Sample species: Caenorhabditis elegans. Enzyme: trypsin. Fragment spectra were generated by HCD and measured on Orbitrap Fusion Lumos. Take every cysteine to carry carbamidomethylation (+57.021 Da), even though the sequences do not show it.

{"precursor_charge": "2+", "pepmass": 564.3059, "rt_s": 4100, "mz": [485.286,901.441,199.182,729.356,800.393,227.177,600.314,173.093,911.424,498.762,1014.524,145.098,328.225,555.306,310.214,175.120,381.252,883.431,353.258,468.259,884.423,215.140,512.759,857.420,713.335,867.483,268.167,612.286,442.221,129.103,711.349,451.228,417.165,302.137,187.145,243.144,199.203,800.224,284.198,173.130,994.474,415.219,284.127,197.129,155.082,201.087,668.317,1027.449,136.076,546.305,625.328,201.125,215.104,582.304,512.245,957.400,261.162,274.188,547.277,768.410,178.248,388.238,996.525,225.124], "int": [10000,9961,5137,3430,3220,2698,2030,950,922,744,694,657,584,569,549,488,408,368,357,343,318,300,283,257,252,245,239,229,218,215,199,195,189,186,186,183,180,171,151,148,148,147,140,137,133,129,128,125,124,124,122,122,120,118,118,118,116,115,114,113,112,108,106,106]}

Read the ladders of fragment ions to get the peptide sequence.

Precursor neutral mass is 1126.597 Da (m/z 564.3059, charge state 2+).

Start at 19.018 (water plus a proton) and follow the y series from the C-terminus:
y1 175.120: +156.102 = R
y2 274.188: +99.068 = V
y4 485.286: +211.098 = a gap (could be N + P, in either order)
y5 600.314: +115.028 = D
y6 729.356: +129.042 = E
y7 800.393: +71.037 = A
y8 901.441: +101.048 = T
y9 1014.524: +113.083 = L/I
From: last y ion; to: whole peptide (MH+); difference: 113.08 = L/I

Series: b; read from: N-terminus; start: a proton (1.007):
b2 227.177: +226.170 = possibly L/I + L/I
b3 328.225: +101.048 = T

Combined: LLTAED<211.098>VR. These steps give only the mass of each gap. Each L may be isoleucine.

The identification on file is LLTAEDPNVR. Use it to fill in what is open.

Gap 211.098 -> PN (211.096)
Calculated mass 1126.598 Da; observed 1126.597 Da.

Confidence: 99%
Fragment annotation: 145.098 [TA-CO internal], 155.082 [TA-H2O internal], 173.093 [TA internal], 175.120 [y1+], 187.145 [LT-CO internal], 197.129 [LT-H2O internal], 199.182 [a2+], 201.087 [AE internal], 215.140 [LT internal], 227.177 [b2+], 274.188 [y2+], 284.127 [TAE-H2O internal], 302.137 [TAE internal], 310.214 [b3-H2O+], 328.225 [b3+], 381.252 [b4-H2O+], 415.219 [LTAE internal], 417.165 [TAED internal], 442.221 [y8-H2O++], 451.228 [y8++], 468.259 [y4-NH3+], 485.286 [y4+], 498.762 [y9-H2O++], 555.306 [prec-H2O++], 582.304 [y5-H2O+], 600.314 [y5+], 625.328 [b6-H2O+], 711.349 [y6-H2O+], 729.356 [y6+], 800.393 [y7+], 883.431 [y8-H2O+], 884.423 [y8-NH3+], 901.441 [y8+], 996.525 [y9-H2O+], 1014.524 [y9+]